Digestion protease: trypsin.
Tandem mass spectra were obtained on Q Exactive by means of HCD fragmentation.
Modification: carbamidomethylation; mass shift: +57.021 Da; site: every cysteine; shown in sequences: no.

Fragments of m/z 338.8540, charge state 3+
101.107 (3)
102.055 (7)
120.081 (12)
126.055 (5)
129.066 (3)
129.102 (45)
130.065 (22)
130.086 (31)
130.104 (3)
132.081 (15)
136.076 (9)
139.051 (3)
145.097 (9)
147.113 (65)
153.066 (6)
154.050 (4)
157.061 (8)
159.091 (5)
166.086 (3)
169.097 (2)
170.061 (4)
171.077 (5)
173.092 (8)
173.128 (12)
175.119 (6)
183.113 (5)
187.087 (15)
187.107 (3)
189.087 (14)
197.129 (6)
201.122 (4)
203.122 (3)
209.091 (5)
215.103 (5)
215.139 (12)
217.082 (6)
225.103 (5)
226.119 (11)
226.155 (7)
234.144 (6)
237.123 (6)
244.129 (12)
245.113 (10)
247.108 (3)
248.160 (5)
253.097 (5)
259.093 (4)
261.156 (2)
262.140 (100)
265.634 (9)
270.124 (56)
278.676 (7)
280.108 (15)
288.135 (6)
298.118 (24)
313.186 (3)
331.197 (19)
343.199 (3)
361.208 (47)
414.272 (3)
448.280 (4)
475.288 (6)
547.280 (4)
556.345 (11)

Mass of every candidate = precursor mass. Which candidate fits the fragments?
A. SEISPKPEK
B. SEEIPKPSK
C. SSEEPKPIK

The answer is B. Counting the matched b and y ions gives 4 for A, 6 for B and 1 for C.

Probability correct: 99%
Assignments:
101.11	Imm-K
102.06	Imm-E
129.10	y1-H2O
130.09	y1-NH3
130.10	y1-H2O isotope
147.11	y1
189.09	a2
217.08	b2
234.14	y2
278.68	y5 2+
313.19	y3-H2O
331.20	y3
556.35	y5